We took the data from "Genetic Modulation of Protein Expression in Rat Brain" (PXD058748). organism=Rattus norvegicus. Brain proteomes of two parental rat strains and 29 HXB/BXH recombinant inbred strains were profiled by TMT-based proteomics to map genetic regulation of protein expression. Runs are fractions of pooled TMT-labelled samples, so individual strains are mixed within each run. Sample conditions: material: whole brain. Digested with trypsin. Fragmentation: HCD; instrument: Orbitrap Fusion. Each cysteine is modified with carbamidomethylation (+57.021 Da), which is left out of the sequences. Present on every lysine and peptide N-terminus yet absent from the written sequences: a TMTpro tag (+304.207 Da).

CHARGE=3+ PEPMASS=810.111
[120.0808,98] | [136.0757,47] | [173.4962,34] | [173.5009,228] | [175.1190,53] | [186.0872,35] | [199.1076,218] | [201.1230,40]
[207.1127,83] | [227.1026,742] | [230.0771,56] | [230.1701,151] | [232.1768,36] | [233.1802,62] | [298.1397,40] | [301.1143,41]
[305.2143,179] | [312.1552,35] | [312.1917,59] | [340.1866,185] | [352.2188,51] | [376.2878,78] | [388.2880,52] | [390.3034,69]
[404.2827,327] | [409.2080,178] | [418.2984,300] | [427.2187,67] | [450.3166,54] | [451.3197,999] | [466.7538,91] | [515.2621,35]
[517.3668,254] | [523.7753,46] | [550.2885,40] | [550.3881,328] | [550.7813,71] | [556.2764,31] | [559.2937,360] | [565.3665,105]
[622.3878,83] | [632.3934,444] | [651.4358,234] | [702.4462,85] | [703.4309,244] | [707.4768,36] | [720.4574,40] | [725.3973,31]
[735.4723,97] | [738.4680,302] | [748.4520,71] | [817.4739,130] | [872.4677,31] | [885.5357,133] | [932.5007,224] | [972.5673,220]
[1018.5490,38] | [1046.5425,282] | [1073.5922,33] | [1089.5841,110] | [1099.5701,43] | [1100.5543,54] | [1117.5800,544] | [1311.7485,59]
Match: VLDANDNAPEISFSTVK (0.99)
Elemental formula: C95[13C]14H176N22[15N]4O35
Calculated monoisotopic mass: 2427.3143 Da
Share of listed intensity explained: 71%
Cleavages seen: 14 of 16
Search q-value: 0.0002
What each peak is: y1 451.3197; int(PE) 227.1026; b8 1117.5800; b3 632.3934; y2 550.3881; b1 404.2827; y4 738.4680; b7 1046.5425; b2 517.3668; b4 703.4309; y3 651.4358; b6 932.5007; y6 972.5673; int(PE-CO) 199.1076; int(PEI) 340.1866; whole tag 305.2143; y5 885.5357; b5 817.4739; a8 1089.5841; immonium F 120.0808; a1 376.2878; int(PEIS) 427.2187; y9 1311.7485; int(ND) 230.0771; b8-NH3 1100.5543; b8-H2O 1099.5701; int(DAN) 301.1143; int(APE) 298.1397; y4-H2O 720.4574; int(IS) 201.1230; a7 1018.5490; int(AN) 186.0872